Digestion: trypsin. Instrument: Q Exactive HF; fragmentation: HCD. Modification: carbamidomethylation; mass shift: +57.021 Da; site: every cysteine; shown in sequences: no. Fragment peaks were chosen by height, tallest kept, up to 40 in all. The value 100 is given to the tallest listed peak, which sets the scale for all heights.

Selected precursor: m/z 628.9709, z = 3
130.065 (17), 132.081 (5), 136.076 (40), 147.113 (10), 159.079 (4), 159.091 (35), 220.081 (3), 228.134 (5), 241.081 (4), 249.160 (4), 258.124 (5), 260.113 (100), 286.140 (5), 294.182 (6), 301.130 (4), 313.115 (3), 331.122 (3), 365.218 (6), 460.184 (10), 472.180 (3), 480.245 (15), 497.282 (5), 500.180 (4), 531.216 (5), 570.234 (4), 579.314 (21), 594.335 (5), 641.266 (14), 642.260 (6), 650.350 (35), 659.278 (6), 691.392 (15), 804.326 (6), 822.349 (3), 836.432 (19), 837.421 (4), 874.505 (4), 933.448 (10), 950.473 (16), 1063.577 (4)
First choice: QSDWAAYLNWAVDAFK
Match probability: 99%
Modifications: none; Elemental formula: C89H121N21O25; Precursor mass error: +3.5 ppm; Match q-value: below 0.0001
Marked peaks:
130.065 17 ?
132.081 5 ?
136.076 40 imm Y
147.113 10 y(1)
159.079 4 ?
159.091 35 imm W
220.081 3 ?
228.134 5 int(LN)
241.081 4 ?
249.160 4 ?
258.124 5 int(WA)
260.113 100 ?
286.140 5 int(AVD)
294.182 6 y(2)
301.130 4 int(NW)
313.115 3 b(3)-H2O
331.122 3 b(3)
365.218 6 y(3)
460.184 10 int(SDWA)
472.180 3 ?
480.245 15 y(4)
497.282 5 ?
500.180 4 b(4)-NH3
531.216 5 ?
570.234 4 b(5)-H2O
579.314 21 y(5)
594.335 5 ?
641.266 14 b(6)-H2O
642.260 6 b(6)-NH3
650.350 35 y(6)
659.278 6 b(6)
691.392 15 ?
804.326 6 b(7)-H2O
822.349 3 b(7)
836.432 19 y(7)
837.421 4 ?
874.505 4 ?
933.448 10 y(8)-NH3
950.473 16 y(8)
1063.577 4 ?